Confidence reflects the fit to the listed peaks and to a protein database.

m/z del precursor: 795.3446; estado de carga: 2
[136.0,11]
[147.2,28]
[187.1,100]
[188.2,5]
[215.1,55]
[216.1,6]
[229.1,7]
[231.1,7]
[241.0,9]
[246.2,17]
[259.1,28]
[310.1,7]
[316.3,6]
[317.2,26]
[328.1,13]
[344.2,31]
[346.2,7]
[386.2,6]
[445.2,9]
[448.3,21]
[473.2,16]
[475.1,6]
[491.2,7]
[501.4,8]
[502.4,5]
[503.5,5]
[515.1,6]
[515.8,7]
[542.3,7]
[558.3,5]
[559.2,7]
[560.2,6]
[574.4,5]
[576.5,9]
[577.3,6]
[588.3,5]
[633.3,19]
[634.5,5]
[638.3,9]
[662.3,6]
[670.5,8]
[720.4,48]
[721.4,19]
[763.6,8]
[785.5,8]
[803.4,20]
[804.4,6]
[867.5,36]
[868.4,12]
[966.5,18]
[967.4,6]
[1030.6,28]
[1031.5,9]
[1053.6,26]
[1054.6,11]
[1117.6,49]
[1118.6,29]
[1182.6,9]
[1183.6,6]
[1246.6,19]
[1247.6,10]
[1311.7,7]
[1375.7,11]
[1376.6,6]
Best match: DVEESYM(+15.99)SGQMAVK
Certainty: confident
Also possible: nothing close
Mods: oxidation on M7
Theoretical neutral mass: 1588.6749 Da
Mass error: -0.2 ppm
Intensity explained: 68%
Bonds covered: 12 of 13
Source protein: Pyrophosphate--fructose 6-phosphate 1-phosphotransferase (pfp, B8I4R1)
Location: 313-326
Taxon: Ruminiclostridium cellulolyticum
Assignments: a2 = 187.1, b2 = 215.1, y10 = 1117.6, y7 = 720.4, y8 = 867.5, b3 = 344.2, y10 isotope = 1118.6, y9 = 1030.6, y1 = 147.2, y3 = 317.2, y4 = 448.3, y6 = 633.3, y7 isotope = 721.4, y11 = 1246.6, y2 = 246.2, b4 = 473.2, y8 isotope = 868.4, Y immonium = 136.0, y12 = 1375.7, y11 isotope = 1247.6, y9 isotope = 1031.5, a4 = 445.2, y5 = 576.5, b5-H2O = 542.3, y2-NH3 = 229.1, y9++ = 515.8, y12 isotope = 1376.6, a3 = 316.3, y6 isotope = 634.5, y5-H2O = 558.3

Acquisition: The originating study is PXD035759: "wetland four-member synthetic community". Conditions of this sample: organism: Ruminiclostridium cellulolyticum + Desulfovibrio vulgaris + Methanospirillum hungatei + Methanosaeta concilii; strain: H10 + Hildenborough + JF-1 + GP6; material: cells (quad-culture cell pellet); medium: modified VM medium with 10 g/L cellulose. Digestion of the proteins employed trypsin. Spectra from LTQ Orbitrap Elite, fragmentation method HCD. Fragment tolerance: 0.5 m/z.